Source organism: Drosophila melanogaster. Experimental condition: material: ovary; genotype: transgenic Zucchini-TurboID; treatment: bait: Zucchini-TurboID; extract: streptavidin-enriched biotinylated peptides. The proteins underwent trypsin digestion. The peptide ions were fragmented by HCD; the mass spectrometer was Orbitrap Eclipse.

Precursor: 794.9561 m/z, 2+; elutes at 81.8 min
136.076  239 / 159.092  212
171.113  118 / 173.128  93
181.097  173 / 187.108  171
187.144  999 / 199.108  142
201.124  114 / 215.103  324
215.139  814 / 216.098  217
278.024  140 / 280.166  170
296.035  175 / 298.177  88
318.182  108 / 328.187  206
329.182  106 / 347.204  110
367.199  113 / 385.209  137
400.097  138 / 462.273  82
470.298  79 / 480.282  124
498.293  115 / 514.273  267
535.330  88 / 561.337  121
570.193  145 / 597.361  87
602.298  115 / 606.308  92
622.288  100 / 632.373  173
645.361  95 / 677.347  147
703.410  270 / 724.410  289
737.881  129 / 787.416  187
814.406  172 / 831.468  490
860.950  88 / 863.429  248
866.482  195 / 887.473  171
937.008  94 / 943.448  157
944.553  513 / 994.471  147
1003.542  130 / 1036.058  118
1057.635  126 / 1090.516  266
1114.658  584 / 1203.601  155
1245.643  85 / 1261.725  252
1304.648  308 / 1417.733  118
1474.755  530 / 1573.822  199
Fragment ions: 347.204 (y3+ +ATR), 561.337 (y5+ +TI), 632.373 (y6+ +A), 703.410 (y7+ +A), 831.468 (y8+ +Q), 944.553 (y9+ +L), 1057.635 (y10+ +L), 1114.658 (y11+ +G), 1261.725 (y12+ +F), 215.103 (b2+ +DV), 328.187 (b3+ +L), 645.361 (b6+ +FGL), 187.108 (a2+), 318.182 (int. LFG)
Likeliest peptide: DVLFGLLQAATIATR - confident
Formula: C72H121N19O21 | Monoisotopic mass: 1587.8984 Da | Cleavages seen: 10 of 14 | Source protein: Acyl-coenzyme A oxidase (Dmel\CG4586, Q9W3U0) | Protein's organism: Drosophila melanogaster | Neutral mass: 1587.898 Da | Stretches of unproven order: D1-V2, T11-I12, A13-R15
Probably co-isolated: LC(+57.02)TLNPSSTVAYFFEVVNQHAAPIPQGGR (4+, m/z 794.15): 514.273 (y5+), 602.298 (b5+), 724.410 (y7+), 866.482 (y9+), 1003.542 (y10+), 1245.643 (y12+)